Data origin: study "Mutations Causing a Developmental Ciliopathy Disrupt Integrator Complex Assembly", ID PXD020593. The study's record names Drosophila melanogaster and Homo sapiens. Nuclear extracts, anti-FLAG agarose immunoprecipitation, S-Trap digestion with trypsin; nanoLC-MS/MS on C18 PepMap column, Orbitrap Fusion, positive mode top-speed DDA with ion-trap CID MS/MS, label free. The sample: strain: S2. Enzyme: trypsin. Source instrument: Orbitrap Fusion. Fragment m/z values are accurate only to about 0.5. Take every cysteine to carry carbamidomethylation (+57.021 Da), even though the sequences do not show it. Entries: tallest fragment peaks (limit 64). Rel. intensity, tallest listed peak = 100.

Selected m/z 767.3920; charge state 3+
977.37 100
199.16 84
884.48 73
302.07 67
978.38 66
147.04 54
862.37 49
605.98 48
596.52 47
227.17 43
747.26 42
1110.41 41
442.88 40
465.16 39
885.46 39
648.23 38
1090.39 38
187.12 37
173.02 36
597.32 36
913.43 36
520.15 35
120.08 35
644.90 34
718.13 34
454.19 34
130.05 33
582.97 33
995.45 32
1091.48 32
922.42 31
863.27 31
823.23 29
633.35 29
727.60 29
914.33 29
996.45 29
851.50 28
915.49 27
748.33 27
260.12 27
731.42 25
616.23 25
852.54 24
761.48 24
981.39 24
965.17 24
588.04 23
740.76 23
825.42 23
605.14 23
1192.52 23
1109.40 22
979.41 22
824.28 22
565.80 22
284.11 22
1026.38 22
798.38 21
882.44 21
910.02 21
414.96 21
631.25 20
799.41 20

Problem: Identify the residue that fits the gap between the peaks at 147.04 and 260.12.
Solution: The step is 113.08; leucine or isoleucine (L/I) has residue mass 113.08 and matches it.

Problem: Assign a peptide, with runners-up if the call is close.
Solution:
1) EKLCGPTEPCIMHFQVLLK: 95%

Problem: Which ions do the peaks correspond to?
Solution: 120.08 immonium F, 147.04 y1, 187.12 y3 2+, 260.12 y2, 442.88 y7 2+, 588.04 b5, 644.90 y10 2+, 747.26 y6, 761.48 prec-H2O 3+, 884.48 y7

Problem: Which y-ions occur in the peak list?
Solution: y1, y2, y3, y6, y7 and y10.

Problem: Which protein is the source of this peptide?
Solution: Protocadherin beta-15 (PCDHB15, Q9Y5E8, Homo sapiens), residues 93 to 111.